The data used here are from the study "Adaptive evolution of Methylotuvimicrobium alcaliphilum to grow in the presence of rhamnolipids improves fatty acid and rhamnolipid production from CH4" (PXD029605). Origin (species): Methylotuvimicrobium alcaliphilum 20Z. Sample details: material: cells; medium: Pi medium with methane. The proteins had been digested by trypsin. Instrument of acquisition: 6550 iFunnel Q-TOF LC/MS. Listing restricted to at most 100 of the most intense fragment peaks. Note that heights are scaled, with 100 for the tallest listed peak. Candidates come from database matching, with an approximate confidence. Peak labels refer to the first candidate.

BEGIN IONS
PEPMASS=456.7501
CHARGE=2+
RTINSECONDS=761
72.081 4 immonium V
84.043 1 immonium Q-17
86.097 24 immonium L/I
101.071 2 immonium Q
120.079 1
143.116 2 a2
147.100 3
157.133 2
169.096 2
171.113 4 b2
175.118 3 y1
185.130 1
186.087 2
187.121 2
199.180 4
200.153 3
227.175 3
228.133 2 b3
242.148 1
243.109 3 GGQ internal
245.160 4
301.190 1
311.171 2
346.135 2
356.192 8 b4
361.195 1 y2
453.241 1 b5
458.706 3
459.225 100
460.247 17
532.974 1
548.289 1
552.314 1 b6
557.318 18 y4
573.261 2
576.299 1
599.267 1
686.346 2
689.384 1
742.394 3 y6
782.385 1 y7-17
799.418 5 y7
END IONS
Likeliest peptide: LGGQPVWR
P(correct): 0.90
Monoisotopic mass: 911.4977 Da
Share of listed intensity explained: 34%
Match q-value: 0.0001
Organism: Methylotuvimicrobium alcaliphilum